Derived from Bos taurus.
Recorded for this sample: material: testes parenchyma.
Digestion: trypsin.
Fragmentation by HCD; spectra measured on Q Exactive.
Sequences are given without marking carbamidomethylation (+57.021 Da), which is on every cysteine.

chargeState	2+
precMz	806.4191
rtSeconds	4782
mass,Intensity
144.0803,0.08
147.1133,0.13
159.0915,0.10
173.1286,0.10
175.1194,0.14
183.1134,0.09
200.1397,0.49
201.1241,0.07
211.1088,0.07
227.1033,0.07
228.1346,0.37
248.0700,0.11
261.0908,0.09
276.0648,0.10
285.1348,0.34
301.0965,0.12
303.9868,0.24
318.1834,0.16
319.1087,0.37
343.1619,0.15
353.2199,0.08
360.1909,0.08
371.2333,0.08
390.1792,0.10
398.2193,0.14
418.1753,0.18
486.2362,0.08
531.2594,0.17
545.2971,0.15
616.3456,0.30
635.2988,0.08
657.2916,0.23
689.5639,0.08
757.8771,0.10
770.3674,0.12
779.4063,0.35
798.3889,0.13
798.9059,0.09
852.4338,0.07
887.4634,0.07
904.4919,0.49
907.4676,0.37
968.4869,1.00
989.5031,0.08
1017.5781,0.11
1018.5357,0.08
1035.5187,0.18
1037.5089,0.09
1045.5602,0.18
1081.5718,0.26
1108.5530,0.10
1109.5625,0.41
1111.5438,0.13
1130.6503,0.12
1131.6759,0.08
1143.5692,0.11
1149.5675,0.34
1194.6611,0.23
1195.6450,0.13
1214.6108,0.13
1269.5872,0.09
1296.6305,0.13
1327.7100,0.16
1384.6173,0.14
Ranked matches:
#1 CSAVLLPTTAYM[+15.9949]LR 0.90
PTMs: oxidation on M12
Elemental formula: C70H118N18O21S2
Theoretical neutral mass: 1610.8160 Da
Precursor error: +4.7 ppm
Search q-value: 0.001
Protein's organism: Bos taurus
Observed mass: 1610.824 Da
Residues whose order the peaks leave open: C1-S2, P7-L13
Marked peaks: 175.1194 = y(1); 248.0700 = b(2); 301.0965 = b(3)-H2O; 319.1087 = b(3); 390.1792 = a(4); 418.1753 = b(4); 531.2594 = b(5); 904.4919 = y(8)-CH4SO; 968.4869 = y(8); 1017.5781 = y(9)-CH4SO; 1081.5718 = y(9); 1130.6503 = y(10)-CH4SO; 1194.6611 = y(10)
Further peaks fit a co-eluting peptide: NLDCPELISEFM[+15.9949]K (2+), giving 147.1133 = y(1); 228.1346 = b(2); 343.1619 = b(3); 657.2916 = y(5); 1109.5625 = y(9); 1269.5872 = y(10); 1384.6173 = y(11)